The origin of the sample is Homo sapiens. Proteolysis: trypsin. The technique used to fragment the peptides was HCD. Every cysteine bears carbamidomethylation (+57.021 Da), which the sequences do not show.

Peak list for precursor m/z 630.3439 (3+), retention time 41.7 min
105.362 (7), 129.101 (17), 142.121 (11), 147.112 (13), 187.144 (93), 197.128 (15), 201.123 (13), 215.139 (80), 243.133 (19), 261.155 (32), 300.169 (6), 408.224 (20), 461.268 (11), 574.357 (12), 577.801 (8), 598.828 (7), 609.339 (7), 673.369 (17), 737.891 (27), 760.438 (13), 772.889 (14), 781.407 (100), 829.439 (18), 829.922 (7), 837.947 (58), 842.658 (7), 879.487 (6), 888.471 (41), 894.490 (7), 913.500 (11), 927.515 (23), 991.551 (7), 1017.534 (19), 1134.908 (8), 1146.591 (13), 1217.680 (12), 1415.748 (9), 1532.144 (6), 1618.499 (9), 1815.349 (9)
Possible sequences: {"LTISEQNIQRANLFNK": 0.99}
Elemental formula: C82H137N25O26
Theoretical neutral mass: 1888.0167 Da
Intensity explained: 71%
Bonds covered: 9 of 15
Source protein: Apolipoprotein B-100 (APOB, P04114)
Protein positions: 335-350
Protein's organism: Homo sapiens
Observed mass: 1888.010 Da
Order not fixed by the main ion series: N7-L13
Identified fragments: 129.101 is y1-H2O+, 147.112 is y1+, 187.144 is a2+, 197.128 is b2-H2O+, 201.123 is int IS, 215.139 is b2+, 261.155 is y2+, 408.224 is y3+, 609.339 is y10++, 673.369 is y11++, 737.891 is y12++, 772.889 is y13-NH3++, 781.407 is y13++, 829.439 is y14-NH3++, 837.947 is y14++, 888.471 is y15++, 1217.680 is y10+